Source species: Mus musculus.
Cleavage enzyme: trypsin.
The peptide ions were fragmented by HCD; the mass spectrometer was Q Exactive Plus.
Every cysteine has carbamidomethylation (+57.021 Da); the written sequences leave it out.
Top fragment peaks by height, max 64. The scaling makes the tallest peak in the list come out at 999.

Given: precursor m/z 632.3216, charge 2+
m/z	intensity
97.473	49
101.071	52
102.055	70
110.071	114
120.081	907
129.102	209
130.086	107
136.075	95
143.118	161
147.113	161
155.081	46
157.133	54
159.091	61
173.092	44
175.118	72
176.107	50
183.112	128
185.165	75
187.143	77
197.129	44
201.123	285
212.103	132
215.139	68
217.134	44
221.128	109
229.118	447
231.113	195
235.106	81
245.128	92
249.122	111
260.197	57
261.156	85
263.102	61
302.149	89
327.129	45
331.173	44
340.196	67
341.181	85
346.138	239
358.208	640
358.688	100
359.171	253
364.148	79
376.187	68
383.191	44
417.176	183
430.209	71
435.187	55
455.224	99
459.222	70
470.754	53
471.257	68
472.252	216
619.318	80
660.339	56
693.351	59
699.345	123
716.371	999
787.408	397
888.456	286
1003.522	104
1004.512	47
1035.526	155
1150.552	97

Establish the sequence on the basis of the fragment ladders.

For the precursor at m/z 632.3216 in charge state 2+, the neutral mass is 1262.629 Da.

Reading from the C-terminal end, the y series starts at water plus a proton (19.018):
y1 147.113: +128.095 = K
y2 261.156: +114.043 = N
y3 358.208: +97.052 = P
y4 472.252: +114.044 = N
y5 619.318: +147.066 = F
y6 716.371: +97.053 = P
y7 787.408: +71.037 = A
y8 888.456: +101.048 = T
y9 1035.526: +147.070 = F
y10 1150.552: +115.026 = maybe D
MH+ exceeds the last y ion by 113.08, corresponding to L/I

We read the b series from the N-terminus, starting from a proton (1.007):
b2 229.118: +228.111 = tentatively D + L/I, or E + V, or M + P, order unknown
b3 376.187: +147.069 = F

That gives L{115.026}FTAPFNPNK; these steps do not settle the rest. L = Leu or Ile.

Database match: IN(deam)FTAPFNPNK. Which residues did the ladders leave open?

The gap of 115.026 is N(deam), calculated 115.027.
Total: 1262.630 Da calculated, 1262.629 Da from the precursor.

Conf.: 99%
Peak assignments: [(147.11, "y1"), (261.16, "y2"), (358.21, "y3"), (472.25, "y4"), (619.32, "y5"), (716.37, "y6"), (358.69, "y6^2"), (787.41, "y7"), (888.46, "y8"), (1035.53, "y9"), (1150.55, "y10"), (229.12, "b2"), (376.19, "b3"), (129.10, "y1-H2O"), (130.09, "y1-NH3"), (340.20, "y3-H2O"), (341.18, "y3-NH3"), (455.22, "y4-NH3"), (699.35, "y6-NH3"), (459.22, "b4-H2O"), (201.12, "a2"), (155.08, "int(TA-H2O)"), (173.09, "int(TA)"), (212.10, "int(NP)"), (217.13, "int(PF-CO)"), (221.13, "int(FT-CO)"), (231.11, "int(FT-H2O)"), (235.11, "int(N(deam)F-CO)"), (245.13, "int(PF)"), (249.12, "int(FT)"), (263.10, "int(N(deam)F)"), (346.14, "int(N(deam)FT-H2O)"), (359.17, "int(PFN)"), (364.15, "int(N(deam)FT)"), (430.21, "int(APFN)"), (435.19, "int(N(deam)FTA)"), (120.08, "Imm-F")]